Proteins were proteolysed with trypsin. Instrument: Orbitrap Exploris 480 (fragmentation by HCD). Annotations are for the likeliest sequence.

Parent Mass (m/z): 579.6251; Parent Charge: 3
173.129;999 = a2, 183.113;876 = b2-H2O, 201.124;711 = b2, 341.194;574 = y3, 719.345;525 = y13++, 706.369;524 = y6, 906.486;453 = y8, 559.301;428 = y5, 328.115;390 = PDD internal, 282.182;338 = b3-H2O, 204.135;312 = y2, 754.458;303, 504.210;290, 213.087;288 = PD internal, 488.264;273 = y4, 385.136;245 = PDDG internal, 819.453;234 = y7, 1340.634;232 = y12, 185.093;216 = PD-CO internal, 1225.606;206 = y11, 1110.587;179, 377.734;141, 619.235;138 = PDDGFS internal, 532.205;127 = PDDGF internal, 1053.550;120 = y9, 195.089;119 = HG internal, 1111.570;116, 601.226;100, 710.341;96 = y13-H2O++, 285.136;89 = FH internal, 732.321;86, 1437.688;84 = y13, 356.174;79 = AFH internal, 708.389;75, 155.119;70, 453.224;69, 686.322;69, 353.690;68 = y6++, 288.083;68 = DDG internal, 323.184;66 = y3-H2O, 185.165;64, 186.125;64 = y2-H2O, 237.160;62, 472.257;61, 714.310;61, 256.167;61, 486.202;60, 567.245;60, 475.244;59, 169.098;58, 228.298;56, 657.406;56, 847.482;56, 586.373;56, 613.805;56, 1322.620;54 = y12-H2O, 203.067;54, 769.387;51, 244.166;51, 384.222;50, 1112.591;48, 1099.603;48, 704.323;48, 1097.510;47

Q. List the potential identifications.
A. VTVPDDGFSLFAFHGK
Probability correct: 99%
Close rivals: none found

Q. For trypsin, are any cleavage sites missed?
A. None present.